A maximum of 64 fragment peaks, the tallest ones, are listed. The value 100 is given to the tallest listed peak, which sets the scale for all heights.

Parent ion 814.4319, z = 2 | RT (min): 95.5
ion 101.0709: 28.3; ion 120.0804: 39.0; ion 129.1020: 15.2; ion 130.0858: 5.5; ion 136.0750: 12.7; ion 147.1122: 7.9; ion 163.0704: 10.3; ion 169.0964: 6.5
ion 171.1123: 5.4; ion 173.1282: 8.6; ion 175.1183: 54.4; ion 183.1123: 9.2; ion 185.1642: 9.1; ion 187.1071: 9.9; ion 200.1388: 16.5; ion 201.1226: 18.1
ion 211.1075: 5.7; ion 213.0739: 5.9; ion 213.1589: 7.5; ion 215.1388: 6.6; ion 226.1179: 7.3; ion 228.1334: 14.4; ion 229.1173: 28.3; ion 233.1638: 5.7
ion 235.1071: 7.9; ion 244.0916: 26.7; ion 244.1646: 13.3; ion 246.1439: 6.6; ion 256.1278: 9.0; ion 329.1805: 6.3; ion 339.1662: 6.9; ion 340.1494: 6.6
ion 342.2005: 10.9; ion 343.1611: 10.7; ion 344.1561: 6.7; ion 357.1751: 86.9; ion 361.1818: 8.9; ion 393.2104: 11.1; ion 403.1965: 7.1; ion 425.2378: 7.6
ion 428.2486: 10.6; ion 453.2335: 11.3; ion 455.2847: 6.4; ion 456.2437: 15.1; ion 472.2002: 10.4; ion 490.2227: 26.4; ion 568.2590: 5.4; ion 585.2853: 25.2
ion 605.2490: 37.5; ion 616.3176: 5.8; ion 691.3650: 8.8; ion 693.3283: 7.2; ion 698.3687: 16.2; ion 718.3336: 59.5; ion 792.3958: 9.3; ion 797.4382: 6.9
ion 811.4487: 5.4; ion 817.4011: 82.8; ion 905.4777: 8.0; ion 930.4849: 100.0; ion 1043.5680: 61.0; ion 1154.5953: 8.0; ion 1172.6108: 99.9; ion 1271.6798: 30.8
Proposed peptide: LDQVEILVLDEADR [confident]
Modifications: none
Elemental formula: C70H118N18O26
Calculated monoisotopic mass: 1626.8465 Da
Error: +1.7 ppm
Observed mass: 1626.849 Da
Peak identities:
- 175.12: y1
- 361.18: y3
- 490.22: y4
- 605.25: y5
- 718.33: y6
- 817.40: y7
- 930.48: y8
- 1043.57: y9
- 1172.61: y10
- 1271.68: y11
- 229.12: b2
- 357.18: b3
- 456.24: b4
- 585.29: b5
- 698.37: b6
- 811.45: b7
- 344.16: y3-NH3
- 1154.60: y10-H2O
- 691.37: y12-H2O++
- 211.11: b2-H2O
- 339.17: b3-H2O
- 340.15: b3-NH3
- 568.26: b5-NH3
- 201.12: a2
- 329.18: a3
- 428.25: a4
- 185.16: int LV-CO
- 200.14: int QV-CO
- 213.16: int LV
- 228.13: int QV
- 244.09: int DQ
- 342.20: int VEI
- 343.16: int DQV
- 455.28: int VEIL
- 472.20: int DQVE
- 101.07: immonium Q

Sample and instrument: The protein sample was treated with trypsin for digestion. The data come from Q Exactive HF.